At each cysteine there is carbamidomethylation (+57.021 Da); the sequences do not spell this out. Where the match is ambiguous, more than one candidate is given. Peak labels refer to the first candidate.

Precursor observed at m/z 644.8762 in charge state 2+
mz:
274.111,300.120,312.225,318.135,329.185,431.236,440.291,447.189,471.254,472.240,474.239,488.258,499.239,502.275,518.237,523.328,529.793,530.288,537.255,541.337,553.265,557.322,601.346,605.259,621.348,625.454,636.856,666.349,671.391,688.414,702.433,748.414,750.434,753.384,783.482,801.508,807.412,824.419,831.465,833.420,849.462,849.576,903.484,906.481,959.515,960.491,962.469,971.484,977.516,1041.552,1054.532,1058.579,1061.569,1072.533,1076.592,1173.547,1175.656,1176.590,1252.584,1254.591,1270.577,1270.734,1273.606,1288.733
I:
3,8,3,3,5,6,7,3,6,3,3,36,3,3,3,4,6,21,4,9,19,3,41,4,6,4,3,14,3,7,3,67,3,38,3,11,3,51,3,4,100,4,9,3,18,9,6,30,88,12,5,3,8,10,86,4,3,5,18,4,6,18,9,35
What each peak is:
431.236 → y3
488.258 → y4
601.346 → y5
748.414 → y6
849.462 → y7
977.516 → y8
1076.592 → y9
1175.656 → y10
312.225 → b3
440.291 → b4
541.337 → b5
688.414 → b6
959.515 → y8-H2O
960.491 → y8-NH3
1058.579 → y9-H2O
529.793 → y9-H2O(2+)
530.288 → y9-NH3(2+)
523.328 → b5-H2O
783.482 → b7-H2O
329.185 → internal VQT
Best match: IVVQTFIGQQR
ID confidence: 99%
Modifications: none; Precursor error: +6.1 ppm; Matched intensity: 57%; Backbone bonds with an ion: 8 of 10; Observed mass: 1287.738 Da

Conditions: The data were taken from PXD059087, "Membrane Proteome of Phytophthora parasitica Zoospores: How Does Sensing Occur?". The sample was taken from Phytophthora nicotianae. Experimental condition: material: zoospore flagella membrane fraction; time: zoospore stage; medium: V8 liquid medium, then 2% water agar for 7 days, zoospores released in water; extract: membrane-enriched (Mem-PER), SDS-PAGE gel band in-gel tryptic digest. The protease here was trypsin. Mass spectrometer used: timsTOF Pro.